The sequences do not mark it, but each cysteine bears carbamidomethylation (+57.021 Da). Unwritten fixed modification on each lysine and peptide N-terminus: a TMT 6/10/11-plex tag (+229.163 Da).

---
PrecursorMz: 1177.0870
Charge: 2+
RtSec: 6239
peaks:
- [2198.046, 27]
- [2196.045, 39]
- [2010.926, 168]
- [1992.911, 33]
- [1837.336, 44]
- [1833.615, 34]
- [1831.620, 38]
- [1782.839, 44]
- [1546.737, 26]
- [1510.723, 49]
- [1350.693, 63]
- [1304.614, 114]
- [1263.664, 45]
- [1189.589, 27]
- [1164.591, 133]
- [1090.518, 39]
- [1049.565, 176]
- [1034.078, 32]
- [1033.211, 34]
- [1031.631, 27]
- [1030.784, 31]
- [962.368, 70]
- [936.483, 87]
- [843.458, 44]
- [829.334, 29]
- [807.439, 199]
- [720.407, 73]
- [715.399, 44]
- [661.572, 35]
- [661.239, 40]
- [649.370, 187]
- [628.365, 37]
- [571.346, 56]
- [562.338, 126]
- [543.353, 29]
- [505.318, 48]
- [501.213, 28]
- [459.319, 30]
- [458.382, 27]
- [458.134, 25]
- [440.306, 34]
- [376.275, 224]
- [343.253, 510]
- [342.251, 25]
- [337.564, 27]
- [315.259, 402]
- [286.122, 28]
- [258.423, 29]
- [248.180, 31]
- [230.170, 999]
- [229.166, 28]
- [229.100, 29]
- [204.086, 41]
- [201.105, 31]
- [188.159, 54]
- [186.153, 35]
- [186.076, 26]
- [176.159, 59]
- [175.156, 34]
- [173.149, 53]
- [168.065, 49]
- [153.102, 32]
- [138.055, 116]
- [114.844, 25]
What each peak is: 376.275 -> y1; 505.318 -> y2; 562.338 -> y3; 649.370 -> y4; 720.407 -> y5; 807.439 -> y6; 936.483 -> y7; 1049.565 -> y8; 1164.591 -> y9; 1263.664 -> y10; 1350.693 -> y11; 1510.723 -> y12; 1782.839 -> y15; 2010.926 -> y17; 343.253 -> b1; 440.306 -> b2; 571.346 -> b3; 628.365 -> b4; 715.399 -> b5; 843.458 -> b6; 1090.518 -> b8; 1189.589 -> b9; 1304.614 -> b10; 1546.737 -> b12; 1992.911 -> y17-H2O; 315.259 -> a1; 543.353 -> a3; 201.105 -> int PM-CO; 229.100 -> int PM; 286.122 -> int PMG; 501.213 -> int PMGSQ; 661.239 -> int PMGSQC; 230.170 -> whole tag
Shortlist:
1) LPMGSQCSVDLESASGEK (confidence 99%)
PTMs: only the fixed ones
Chemical formula: C92[13C]8H167N23[15N]2O35S2
Monoisotopic mass: 2352.1707 Da
Precursor mass error: -4.8 ppm
Share of listed intensity explained: 78%
Cleavages seen: 17 of 17
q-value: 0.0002
Protein: Tenascin (Tnc, Q80YX1)
Precursor neutral mass: 2352.159 Da
Order not shown by the fragments: none

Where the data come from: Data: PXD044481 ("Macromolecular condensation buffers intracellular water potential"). Taxon: Mus musculus. Sample conditions: material: primary lung fibroblasts; tmt channels: control, hypoosmotic, hyperosmotic, low temperature, high temperature (duplicates) mixed in one run. The proteins underwent trypsin digestion. These are HCD spectra acquired on Q Exactive.